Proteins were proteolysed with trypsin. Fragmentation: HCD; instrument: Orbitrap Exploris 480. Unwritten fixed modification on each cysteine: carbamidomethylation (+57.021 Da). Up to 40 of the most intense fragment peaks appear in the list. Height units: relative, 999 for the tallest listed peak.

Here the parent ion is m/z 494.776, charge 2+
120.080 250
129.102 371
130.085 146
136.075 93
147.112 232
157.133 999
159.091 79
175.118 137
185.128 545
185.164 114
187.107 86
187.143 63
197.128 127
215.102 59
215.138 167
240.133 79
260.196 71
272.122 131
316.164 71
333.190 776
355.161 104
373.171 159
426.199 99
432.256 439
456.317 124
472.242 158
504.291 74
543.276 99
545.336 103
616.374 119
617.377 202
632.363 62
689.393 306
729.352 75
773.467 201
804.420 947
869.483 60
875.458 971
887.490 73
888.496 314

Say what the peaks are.
| m/z | ion |
|---|---|
| 147.112 | y1 +K |
| 333.190 | y2 +W |
| 432.256 | y3 +V |
| 545.336 | y4 +I |
| 689.393 | y6 +GS |
| 804.420 | y7 +D |
| 875.458 | y8 +A |
| 185.128 | b2 +IA |
| 129.102 | y1-H2O |
| 130.085 | y1-NH3 |
| 316.164 | y2-NH3 |
| 426.199 | b5-H2O |
| 157.133 | a2 |
| 373.171 | internal DGSI |
| 159.091 | imm W |

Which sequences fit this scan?
#1 IADGSIVWK, 99%